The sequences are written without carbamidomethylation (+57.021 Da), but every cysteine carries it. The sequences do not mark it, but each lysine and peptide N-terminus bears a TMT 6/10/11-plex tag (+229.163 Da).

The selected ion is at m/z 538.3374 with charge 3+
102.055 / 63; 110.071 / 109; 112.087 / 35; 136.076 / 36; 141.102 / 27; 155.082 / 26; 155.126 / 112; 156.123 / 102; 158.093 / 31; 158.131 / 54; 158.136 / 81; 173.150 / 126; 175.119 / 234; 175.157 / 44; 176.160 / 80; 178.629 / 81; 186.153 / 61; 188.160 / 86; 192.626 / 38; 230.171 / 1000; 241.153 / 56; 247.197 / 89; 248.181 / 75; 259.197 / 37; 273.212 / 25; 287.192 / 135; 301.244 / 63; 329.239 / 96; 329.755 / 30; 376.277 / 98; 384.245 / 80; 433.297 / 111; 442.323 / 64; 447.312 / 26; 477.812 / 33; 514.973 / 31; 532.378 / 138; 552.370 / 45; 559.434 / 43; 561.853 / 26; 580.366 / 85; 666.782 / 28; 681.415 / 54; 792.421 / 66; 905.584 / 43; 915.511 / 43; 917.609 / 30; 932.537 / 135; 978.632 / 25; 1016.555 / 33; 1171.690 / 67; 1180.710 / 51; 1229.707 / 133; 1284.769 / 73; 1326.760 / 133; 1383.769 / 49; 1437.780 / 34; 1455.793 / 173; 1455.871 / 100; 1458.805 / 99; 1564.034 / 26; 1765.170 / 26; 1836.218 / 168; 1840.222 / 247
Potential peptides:
* VIHEKDGK - fairly high
Mods: only the fixed ones
Calculated mass: 1611.9917 Da
Precursor mass error: -0.8 ppm
Intensity explained: 33%
Cleavages seen: 5 of 7
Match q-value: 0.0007
From protein: Kinectin (KTN1, Q86UP2)
Protein's organism: Homo sapiens
Neutral mass: 1611.990 Da
Residues the ladder does not order: H3-E4, K5-D6
Fragment assignments: 102.06 -> immonium E, 110.07 -> immonium H, 230.17 -> cleaved tag, 301.24 -> a1, 329.24 -> b1, 376.28 -> y1, 433.30 -> y2, 442.32 -> b2, 905.58 -> y4, 1171.69 -> y6, 1180.71 -> b6, 1284.77 -> y7

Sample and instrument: The biological source of the sample is Homo sapiens. Conditions of this sample: strain: iPSC line with NKX2-1 GFP and SFTPC tdTomato reporters; material: iPSC-derived alveolar epithelial type 2 cells; genotype: doxycycline-inducible KRAS G12D in AAVS1; extract: whole proteome; tmt mix: doxycycline vs vehicle. Proteins were proteolysed with trypsin. Instrument | Q Exactive HF-X. Charge deconvolution was applied to those fragments whose charge was readable.